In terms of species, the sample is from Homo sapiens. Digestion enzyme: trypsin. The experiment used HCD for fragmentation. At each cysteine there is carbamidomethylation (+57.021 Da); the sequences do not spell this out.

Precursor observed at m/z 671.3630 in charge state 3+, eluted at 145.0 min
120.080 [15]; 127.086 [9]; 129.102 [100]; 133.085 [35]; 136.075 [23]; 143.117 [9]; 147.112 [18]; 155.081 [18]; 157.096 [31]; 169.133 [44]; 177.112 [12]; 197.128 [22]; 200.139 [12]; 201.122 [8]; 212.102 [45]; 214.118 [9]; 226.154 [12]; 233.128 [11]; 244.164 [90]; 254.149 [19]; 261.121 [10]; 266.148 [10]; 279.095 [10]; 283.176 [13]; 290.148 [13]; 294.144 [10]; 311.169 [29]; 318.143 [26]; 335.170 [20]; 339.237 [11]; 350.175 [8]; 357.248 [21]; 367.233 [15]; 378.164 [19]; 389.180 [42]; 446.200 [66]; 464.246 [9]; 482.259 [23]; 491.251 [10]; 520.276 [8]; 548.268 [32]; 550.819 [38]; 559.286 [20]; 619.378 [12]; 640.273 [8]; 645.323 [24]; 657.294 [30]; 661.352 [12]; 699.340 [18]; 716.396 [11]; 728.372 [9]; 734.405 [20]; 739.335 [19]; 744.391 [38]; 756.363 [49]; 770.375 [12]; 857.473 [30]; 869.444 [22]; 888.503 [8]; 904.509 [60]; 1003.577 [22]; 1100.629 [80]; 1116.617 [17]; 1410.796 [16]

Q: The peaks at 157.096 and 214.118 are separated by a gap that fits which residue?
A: Difference 57.022, in line with glycine (G) (residue mass 57.021).

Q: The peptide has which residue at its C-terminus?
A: The residue is lysine (K).

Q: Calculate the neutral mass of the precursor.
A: With 1.00728 as the proton mass, (m/z − 1.00728) × 3 = 2011.067 Da.

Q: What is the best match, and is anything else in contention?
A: [Carbamyl]-IGPYQPNVPVGIDYVIPK (near certain, 99%)

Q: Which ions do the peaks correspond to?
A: 127.086 -> int. GP-CO | 129.102 -> a1 | 136.075 -> imm(Y) | 147.112 -> y1 | 155.081 -> int. GP | 157.096 -> b1 | 169.133 -> int. VP-CO | 197.128 -> int. VP | 212.102 -> int. PN | 214.118 -> b2 | 226.154 -> y2-H2O | 233.128 -> int. PY-CO | 244.164 -> y2 | 254.149 -> int. PVG | 261.121 -> int. PY | 279.095 -> int. DY | 283.176 -> a3 | 311.169 -> b3 | 318.143 -> int. GPY | 339.237 -> y3-H2O | 357.248 -> y3 | 367.233 -> int. PVGI | 378.164 -> int. DYV | 389.180 -> int. PYQ | 446.200 -> int. GPYQ | 482.259 -> int. PVGID | 550.819 -> y10^2 | 619.378 -> y5 | 645.323 -> int. PVGIDY | 699.340 -> b6 | 716.396 -> y6-H2O | 734.405 -> y6 | 904.509 -> y8 | 1003.577 -> y9 | 1100.629 -> y10 | 1410.796 -> y13

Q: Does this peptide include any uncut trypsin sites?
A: None were missed.

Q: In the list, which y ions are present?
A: y1, y2, y3, y5, y6, y8, y9, y10 and y13.

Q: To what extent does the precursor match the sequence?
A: Theoretical m/z 671.3666; mass error -5.3 ppm.